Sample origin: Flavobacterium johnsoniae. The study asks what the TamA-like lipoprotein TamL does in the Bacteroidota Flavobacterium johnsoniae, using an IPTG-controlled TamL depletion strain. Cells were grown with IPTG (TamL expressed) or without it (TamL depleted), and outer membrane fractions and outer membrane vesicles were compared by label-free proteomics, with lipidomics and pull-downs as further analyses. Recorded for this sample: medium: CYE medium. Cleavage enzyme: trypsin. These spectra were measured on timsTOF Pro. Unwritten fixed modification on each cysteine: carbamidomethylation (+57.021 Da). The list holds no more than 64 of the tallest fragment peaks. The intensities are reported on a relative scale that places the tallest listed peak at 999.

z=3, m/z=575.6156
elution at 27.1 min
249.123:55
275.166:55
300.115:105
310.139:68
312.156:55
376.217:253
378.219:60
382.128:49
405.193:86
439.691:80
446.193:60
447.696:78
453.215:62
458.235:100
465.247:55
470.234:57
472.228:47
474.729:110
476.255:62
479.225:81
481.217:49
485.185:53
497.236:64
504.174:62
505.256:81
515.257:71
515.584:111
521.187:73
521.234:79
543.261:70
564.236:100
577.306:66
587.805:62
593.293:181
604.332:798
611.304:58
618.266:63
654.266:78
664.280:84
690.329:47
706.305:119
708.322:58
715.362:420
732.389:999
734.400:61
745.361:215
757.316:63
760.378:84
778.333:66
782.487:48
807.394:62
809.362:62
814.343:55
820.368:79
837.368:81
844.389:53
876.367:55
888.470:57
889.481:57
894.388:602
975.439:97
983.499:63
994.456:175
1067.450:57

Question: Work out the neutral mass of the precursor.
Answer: The expression (m/z − 1.00728) × 3 evaluates to 1723.825 Da.

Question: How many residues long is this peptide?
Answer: Number of residues: 16.

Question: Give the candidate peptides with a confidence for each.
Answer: TSKFEDEGVQVETGAK
Reliability: 99%
Other candidates: n/a

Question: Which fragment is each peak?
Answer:
  275.166 y3+
  376.217 y4+
  447.696 b8++
  497.236 b9++
  505.256 y5+
  521.187 FEDE internal
  593.293 b5+
  604.332 y6+
  708.322 b6+
  715.362 y7-NH3+
  732.389 y7+
  760.378 y14-NH3++
  837.368 b7+
  876.367 b8-H2O+
  888.470 y9+
  889.481 y9+ M+1
  894.388 b8+
  975.439 b9-H2O+

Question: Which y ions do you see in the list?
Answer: y3, y4, y5, y6, y7 and y9.

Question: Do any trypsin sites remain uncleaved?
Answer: Missed sites: 1, after K3.